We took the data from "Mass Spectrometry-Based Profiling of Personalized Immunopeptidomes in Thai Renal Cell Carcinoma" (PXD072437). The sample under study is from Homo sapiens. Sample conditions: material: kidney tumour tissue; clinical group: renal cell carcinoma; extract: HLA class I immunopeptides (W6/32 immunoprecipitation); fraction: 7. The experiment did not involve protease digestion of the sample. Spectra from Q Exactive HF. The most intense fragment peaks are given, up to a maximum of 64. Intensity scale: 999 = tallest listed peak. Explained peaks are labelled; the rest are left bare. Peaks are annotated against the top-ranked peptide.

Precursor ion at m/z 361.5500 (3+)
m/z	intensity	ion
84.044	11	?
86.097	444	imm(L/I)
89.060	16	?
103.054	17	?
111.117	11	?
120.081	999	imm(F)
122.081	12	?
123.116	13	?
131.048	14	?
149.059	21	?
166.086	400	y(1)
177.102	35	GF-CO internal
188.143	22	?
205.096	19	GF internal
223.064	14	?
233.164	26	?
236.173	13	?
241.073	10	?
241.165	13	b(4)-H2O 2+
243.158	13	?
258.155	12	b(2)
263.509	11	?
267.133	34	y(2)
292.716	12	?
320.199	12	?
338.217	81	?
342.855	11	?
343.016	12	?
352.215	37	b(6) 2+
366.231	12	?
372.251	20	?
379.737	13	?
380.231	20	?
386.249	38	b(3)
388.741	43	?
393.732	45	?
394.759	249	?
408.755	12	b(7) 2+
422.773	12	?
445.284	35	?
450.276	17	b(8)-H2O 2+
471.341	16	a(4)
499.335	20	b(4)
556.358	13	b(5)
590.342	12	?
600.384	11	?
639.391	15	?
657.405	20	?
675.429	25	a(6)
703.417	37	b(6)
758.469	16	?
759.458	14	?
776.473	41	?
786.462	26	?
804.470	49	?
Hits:
* RTKIGFITF	99%
Modifications: none
Chemical formula: C52H83N13O12
Calculated monoisotopic mass: 1081.6284 Da
Error: -0.2 ppm
Bond coverage: 7 of 8
From protein: Protein transport protein Sec24A (SEC24A, O95486)
Species: Homo sapiens